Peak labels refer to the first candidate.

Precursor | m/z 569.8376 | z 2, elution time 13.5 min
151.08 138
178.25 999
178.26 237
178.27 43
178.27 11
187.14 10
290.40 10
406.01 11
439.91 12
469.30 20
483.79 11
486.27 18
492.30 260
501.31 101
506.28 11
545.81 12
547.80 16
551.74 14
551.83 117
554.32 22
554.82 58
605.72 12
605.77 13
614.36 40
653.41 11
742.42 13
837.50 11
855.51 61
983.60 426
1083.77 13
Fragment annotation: 983.60 b8, 492.30 b8²⁺, 855.51 b7, 614.36 b5, 486.27 b4, 742.42 b6, 483.79 b8-NH3²⁺, 653.41 y5, 837.50 b7-H2O
Peptide: RLSEKQLKH - 99%
Mods: none | Molecular formula: C49H87N17O14 | Mass error: -1.0 ppm | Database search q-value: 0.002 | From protein: Protein Spindly (SPDL1, Q96EA4) | Location: 124-132 | Precursor neutral mass: 1137.661 Da

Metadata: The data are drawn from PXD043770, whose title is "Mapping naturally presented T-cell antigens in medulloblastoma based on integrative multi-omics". Sample from Homo sapiens. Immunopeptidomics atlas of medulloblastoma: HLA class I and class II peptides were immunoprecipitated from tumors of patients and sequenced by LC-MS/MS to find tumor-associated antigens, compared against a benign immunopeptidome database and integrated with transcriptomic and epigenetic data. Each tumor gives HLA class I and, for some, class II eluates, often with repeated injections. Experimental condition: material: brain tumor tissue; clinical group: medulloblastoma; extract: HLA class I immunoprecipitation (W6/32). The workflow contained no protease digestion step. The instrument was Orbitrap Fusion Lumos, and the fragmentation method was CID.